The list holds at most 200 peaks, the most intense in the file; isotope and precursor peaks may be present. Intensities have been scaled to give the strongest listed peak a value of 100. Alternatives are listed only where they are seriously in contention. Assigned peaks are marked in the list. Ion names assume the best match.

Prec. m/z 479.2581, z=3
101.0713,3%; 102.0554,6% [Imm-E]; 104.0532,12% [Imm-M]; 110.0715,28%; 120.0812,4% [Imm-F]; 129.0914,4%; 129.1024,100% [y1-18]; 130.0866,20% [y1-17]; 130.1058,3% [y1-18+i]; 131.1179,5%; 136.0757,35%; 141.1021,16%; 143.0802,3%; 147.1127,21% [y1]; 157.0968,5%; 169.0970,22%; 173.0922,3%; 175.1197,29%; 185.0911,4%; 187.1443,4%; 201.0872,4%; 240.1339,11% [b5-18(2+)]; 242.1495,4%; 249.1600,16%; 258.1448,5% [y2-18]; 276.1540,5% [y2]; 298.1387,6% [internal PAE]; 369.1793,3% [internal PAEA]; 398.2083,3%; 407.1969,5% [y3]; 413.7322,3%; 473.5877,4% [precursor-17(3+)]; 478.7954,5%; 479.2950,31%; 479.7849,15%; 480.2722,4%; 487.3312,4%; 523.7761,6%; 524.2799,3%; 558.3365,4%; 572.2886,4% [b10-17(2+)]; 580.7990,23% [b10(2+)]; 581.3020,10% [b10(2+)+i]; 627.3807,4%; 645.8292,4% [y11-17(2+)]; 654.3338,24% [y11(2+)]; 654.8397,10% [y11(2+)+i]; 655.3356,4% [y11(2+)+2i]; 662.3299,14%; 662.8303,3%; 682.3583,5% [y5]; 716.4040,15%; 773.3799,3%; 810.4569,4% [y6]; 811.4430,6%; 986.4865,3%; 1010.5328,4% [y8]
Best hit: KPAEAEKFKMEK
Reliability: confident, 99%
Share of listed intensity explained: 49% | Bonds covered: 7 of 11 | Source protein: Band 7 domain-containing protein (DPMN_150656, A0A9D4FI36) | Position in protein: 286-297 | Protein's organism: Dreissena polymorpha | Observed mass: 1434.752 Da | Residues the ladder does not order: P2-E4, A5-E6, F8-K9

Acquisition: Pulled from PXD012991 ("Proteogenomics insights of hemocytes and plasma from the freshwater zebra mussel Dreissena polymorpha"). Sampled organism(s): Dreissena polymorpha. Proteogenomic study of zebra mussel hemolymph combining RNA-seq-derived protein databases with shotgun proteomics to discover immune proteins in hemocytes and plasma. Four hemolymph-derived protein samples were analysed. Digested with trypsin. The mass spectrometer was Q Exactive.